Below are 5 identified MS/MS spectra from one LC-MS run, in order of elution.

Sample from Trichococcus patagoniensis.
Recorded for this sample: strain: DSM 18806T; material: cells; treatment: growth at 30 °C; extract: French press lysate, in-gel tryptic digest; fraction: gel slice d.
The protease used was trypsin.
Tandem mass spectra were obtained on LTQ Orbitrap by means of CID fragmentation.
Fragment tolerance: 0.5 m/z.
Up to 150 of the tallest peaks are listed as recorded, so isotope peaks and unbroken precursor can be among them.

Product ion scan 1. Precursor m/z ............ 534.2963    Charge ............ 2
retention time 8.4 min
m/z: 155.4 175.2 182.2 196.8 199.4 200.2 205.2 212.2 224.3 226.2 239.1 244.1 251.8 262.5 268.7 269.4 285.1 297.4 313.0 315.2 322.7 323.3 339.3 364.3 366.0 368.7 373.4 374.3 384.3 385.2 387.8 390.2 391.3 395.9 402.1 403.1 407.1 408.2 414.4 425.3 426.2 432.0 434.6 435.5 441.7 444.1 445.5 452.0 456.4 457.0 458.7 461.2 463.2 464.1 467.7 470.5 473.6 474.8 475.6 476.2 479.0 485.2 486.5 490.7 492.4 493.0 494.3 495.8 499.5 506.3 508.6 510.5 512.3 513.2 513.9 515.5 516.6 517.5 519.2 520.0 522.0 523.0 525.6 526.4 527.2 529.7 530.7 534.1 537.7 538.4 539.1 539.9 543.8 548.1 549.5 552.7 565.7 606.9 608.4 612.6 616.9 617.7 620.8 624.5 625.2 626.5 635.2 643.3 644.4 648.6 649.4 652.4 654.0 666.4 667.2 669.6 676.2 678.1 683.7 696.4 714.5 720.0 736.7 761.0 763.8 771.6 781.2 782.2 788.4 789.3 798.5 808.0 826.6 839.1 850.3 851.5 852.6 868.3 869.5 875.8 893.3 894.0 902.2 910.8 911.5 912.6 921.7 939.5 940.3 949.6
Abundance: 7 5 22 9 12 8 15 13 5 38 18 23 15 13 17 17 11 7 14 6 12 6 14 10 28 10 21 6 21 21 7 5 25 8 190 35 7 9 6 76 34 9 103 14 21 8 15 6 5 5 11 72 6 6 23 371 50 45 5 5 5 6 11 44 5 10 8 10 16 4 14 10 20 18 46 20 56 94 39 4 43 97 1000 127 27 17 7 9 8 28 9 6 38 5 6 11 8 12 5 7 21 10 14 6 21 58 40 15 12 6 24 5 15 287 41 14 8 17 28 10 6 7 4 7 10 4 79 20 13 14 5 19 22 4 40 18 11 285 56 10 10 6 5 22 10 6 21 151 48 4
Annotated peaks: y3 = 425.3 | y4 = 538.4 | y5 = 666.4 | y7 = 868.3 | y7(2+) = 434.6 | y8 = 939.5 | y8(2+) = 470.5 | b4 = 402.1 | y2-H2O = 244.1 | y7-H2O = 850.3 | b2-H2O = 182.2 | b4-NH3 = 385.2 | b5-H2O = 512.3 | b6-H2O = 625.2 | precursor-H2O(2+) = 525.6 | b4 isotope = 403.1 | y5 isotope = 667.2 | y7 isotope = 869.5 | y8 isotope = 940.3
Possible sequences:
#1 KASDKIYSR, 0.99
Precursor mass error: +0.9 ppm
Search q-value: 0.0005
Order taken from the database: S3-D4, Y7-R9

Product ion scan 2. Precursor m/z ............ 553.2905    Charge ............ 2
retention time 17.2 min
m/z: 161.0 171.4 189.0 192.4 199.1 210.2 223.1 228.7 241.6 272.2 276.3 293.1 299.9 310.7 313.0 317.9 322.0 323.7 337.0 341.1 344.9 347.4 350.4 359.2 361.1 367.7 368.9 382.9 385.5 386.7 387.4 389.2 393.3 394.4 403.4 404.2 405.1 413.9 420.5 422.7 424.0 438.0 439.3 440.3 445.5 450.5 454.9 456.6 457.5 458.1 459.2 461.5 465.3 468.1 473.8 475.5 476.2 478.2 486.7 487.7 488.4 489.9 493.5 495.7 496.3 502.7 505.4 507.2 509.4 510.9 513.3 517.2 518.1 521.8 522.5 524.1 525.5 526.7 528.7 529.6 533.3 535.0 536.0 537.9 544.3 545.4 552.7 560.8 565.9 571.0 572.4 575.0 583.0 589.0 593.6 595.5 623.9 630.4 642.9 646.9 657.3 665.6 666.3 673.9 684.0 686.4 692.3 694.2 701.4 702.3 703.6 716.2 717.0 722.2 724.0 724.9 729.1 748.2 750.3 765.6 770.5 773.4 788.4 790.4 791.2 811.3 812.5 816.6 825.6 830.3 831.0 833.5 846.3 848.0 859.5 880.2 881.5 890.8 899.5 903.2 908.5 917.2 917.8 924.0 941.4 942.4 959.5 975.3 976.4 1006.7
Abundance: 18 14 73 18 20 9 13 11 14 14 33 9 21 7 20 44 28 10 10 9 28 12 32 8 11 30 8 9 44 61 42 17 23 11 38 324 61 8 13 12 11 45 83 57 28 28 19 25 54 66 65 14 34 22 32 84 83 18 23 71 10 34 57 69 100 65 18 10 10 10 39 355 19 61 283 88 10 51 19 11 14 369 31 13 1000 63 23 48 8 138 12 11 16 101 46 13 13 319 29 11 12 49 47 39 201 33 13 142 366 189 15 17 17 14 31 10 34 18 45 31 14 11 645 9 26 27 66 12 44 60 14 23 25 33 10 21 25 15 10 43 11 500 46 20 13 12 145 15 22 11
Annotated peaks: y3 = 404.2 | y4 = 517.2 | y5 = 630.4 | y6 = 701.4 | y7 = 788.4 | b2 = 189.0 | b5 = 476.2 | b8 = 830.3 | b9 = 959.5 | b5-H2O = 458.1 | precursor-H2O(2+) = 544.3 | y4 isotope = 518.1
Possible sequences:
#1 TSESALIQEK, 0.99
Precursor mass error: +0.2 ppm
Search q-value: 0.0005
Order taken from the database: T1-S2

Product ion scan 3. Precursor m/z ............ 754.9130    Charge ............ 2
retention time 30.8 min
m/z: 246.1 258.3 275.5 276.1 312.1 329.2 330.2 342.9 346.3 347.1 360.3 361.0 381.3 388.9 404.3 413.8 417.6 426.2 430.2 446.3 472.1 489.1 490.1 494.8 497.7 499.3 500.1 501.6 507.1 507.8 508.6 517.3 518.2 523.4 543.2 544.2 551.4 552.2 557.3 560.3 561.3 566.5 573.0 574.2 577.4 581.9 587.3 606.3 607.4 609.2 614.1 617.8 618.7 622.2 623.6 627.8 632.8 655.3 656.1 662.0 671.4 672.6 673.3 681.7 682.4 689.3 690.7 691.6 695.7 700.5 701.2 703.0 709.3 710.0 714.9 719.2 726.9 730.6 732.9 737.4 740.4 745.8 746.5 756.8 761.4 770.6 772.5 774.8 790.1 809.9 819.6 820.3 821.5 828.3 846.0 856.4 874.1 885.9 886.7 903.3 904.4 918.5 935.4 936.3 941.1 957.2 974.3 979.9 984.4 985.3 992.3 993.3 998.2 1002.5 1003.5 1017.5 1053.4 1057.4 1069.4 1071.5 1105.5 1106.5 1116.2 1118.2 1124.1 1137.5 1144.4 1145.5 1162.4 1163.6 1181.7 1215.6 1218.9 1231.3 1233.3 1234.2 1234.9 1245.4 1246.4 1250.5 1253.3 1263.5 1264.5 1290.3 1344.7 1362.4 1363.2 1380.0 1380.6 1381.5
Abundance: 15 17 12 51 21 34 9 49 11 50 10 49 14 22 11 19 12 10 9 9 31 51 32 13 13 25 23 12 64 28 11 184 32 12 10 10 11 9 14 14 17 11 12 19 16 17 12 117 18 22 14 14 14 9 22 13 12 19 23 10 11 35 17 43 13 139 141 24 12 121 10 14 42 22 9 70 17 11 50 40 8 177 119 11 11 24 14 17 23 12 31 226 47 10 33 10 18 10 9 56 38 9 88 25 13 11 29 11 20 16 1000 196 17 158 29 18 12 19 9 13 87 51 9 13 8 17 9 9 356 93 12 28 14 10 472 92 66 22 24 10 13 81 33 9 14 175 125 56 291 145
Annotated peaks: y4 = 507.1 | y5 = 606.3 | y6 = 719.2 | y7 = 820.3 | y8 = 935.4 | y9 = 992.3 | y10 = 1105.5 | y12 = 1233.3 | y13 = 1380.6 | y13(2+) = 690.7 | b2 = 276.1 | b5 = 517.3 | b7 = 689.3 | b9 = 903.3 | b10 = 1002.5 | b12 = 1263.5 | b13 = 1362.4 | y12-H2O = 1215.6 | b5-H2O = 499.3 | b12-NH3 = 1246.4 | y11 or b11 = 1162.4 | precursor-H2O(2+) = 745.8 | b5 isotope = 518.2 | y5 isotope = 607.4 | y7 isotope = 821.5 | b9 isotope = 904.4 | y8 isotope = 936.3 | y9 isotope = 993.3 | b10 isotope = 1003.5 | y10 isotope = 1106.5 | y12 isotope = 1234.2 | b12 isotope = 1264.5 | b13 isotope = 1363.2 | y13 isotope = 1381.5
Possible sequences:
#1 KFAGIGDTIVC[Carbamidomethyl]TVK, 0.99
Precursor mass error: +3.0 ppm
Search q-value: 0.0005
Order taken from the database: A3-G4, C11-T12

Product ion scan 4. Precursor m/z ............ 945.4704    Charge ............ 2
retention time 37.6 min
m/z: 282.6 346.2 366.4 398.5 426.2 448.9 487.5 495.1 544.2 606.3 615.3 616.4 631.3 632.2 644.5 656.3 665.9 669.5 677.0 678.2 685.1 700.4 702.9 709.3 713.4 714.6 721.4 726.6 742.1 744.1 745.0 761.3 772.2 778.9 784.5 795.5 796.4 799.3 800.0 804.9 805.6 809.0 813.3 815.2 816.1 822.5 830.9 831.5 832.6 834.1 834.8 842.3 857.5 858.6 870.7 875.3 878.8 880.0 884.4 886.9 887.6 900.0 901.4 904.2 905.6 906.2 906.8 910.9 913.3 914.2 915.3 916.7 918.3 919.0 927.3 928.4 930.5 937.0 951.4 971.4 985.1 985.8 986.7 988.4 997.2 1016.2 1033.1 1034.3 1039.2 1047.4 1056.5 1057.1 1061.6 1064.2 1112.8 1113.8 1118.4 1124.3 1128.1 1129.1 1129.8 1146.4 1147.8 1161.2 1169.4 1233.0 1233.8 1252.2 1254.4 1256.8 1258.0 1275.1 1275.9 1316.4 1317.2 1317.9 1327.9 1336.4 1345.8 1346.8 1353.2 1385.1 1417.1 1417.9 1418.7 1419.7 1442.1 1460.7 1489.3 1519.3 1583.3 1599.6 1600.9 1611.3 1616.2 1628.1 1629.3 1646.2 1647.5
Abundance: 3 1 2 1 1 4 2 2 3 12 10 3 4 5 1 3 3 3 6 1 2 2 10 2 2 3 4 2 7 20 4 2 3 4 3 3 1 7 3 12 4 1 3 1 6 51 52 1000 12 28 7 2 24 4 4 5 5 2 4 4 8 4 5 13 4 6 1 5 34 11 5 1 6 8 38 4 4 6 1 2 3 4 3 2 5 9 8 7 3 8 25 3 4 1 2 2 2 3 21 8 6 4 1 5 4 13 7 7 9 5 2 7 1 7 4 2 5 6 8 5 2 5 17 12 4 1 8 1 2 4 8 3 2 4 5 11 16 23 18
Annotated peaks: y7 = 744.1 | y8 = 857.5 | y10 = 1056.5 | y15(2+) = 831.5 | b7 = 834.1 | y15-H2O(2+) = 822.5 | y7 isotope = 745.0 | y8 isotope = 858.6
Possible sequences:
#1 EVPM[Oxidation]TM[Oxidation]LAQLEAGGWPK, 0.90
Precursor mass error: +10.5 ppm
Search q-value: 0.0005
Order taken from the database: E1-V2, P3-L7, A8-Q9, E11-K17

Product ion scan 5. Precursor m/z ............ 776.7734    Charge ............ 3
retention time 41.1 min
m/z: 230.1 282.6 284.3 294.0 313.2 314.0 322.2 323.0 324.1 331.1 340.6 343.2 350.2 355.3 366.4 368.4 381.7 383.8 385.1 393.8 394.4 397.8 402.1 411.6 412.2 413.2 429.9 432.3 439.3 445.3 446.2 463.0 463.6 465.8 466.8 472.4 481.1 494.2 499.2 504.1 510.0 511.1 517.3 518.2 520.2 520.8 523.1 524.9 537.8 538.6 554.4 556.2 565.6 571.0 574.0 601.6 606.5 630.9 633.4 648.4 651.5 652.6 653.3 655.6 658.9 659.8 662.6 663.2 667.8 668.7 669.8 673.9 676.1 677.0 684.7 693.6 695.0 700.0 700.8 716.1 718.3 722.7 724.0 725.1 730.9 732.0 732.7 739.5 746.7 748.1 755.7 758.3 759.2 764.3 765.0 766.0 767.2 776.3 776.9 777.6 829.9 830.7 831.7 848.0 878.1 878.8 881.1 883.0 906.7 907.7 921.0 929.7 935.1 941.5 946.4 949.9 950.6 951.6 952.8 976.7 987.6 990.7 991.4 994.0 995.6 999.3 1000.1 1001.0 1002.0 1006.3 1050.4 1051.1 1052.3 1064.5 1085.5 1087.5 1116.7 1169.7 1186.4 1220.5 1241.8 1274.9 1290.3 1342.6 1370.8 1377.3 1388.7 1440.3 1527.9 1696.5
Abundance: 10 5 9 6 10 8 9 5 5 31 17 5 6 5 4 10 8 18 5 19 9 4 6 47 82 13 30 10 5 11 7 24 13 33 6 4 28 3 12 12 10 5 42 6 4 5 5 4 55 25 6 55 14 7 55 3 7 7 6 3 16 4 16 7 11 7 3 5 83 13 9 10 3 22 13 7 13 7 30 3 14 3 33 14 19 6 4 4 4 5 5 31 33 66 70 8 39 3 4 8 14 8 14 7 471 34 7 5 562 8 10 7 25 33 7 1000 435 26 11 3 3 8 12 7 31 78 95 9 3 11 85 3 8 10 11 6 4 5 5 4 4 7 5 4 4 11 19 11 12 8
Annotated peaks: y6 = 764.3 | y11(2+) = 667.8 | y15(2+) = 878.1 | y16(2+) = 906.7 | y17(2+) = 949.9 | y18(2+) = 999.3 | y19(2+) = 1050.4 | b4 = 331.1 | b5 = 429.9 | b6 = 517.3 | b7 = 574.0 | b5-H2O = 412.2 | b7-H2O = 556.2 | b5-H2O isotope = 413.2 | b6 isotope = 518.2
Possible sequences:
#1 TGATVSGPIPLPTERSLYTVIR, 0.99
Precursor mass error: +5.8 ppm
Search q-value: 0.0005
Order taken from the database: T1-A3, P8-L11, P12-S16, L17-R22